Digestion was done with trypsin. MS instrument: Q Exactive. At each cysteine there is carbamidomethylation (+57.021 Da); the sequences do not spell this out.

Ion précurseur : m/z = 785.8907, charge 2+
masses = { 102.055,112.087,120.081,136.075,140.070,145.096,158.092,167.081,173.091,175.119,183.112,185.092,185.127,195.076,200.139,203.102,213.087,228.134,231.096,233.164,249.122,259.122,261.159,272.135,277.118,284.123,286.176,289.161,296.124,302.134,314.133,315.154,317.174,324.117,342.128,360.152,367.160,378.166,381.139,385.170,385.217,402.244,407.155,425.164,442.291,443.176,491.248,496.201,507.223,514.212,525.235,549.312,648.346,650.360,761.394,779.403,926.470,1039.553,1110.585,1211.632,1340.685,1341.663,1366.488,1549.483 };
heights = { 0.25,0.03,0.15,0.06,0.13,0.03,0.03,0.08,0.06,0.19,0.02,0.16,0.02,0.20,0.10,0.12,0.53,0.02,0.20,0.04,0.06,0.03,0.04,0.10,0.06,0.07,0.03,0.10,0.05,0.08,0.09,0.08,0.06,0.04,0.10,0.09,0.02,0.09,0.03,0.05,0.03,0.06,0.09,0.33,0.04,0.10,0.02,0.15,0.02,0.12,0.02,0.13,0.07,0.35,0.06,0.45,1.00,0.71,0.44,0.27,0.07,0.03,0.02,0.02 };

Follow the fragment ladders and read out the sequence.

The neutral mass of the precursor (m/z 785.8907, 2+) is 1569.767 Da.

The y ions, taken from the C-terminus, build up from water plus a proton (19.018):
y1 175.119: +156.101 = R
y2 289.161: +114.042 = N
y3 402.244: +113.083 = L/I
y4 549.312: +147.068 = F
y5 650.360: +101.048 = T
y6 779.403: +129.043 = E
y7 926.470: +147.067 = F
y8 1039.553: +113.083 = L/I
y9 1110.585: +71.032 = A
y10 1211.632: +101.047 = T
y11 1340.685: +129.053 = E
Mass difference, last y ion to MH+: 230.09 = a gap consistent with E + T, or M + V

Sequence with mass gaps: <gap 230.09>ETALFETFLNR. Any L could be I.

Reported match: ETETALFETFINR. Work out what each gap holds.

The gap of 230.09 is ET, calculated 230.090.
Peptide mass: 1569.767 Da (calculated).

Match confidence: 0.99
Ion assignments:
mz,ion
102.055,a1
112.087,R-NH3 immonium
120.081,F immonium
145.096,internal TA-CO
158.092,y1-NH3
173.091,internal TA
175.119,y1
185.127,internal AL
200.139,internal IN-CO
203.102,a2
213.087,b2-H2O
228.134,internal IN
231.096,b2
233.164,internal LF-CO
249.122,internal TF
261.159,internal LF
272.135,y2-NH3
277.118,internal FE
284.123,internal ETA-H2O
286.176,internal TAL
289.161,y2
302.134,internal ETA
342.128,b3-H2O
360.152,internal FET-H2O
378.166,internal FET
385.217,y3-NH3
402.244,y3
443.176,b4-H2O
491.248,internal LFET
514.212,b5-H2O
525.235,internal FETF
549.312,y4
650.360,y5
761.394,y6-H2O
779.403,y6
926.470,y7
1039.553,y8
1110.585,y9
1211.632,y10
1340.685,y11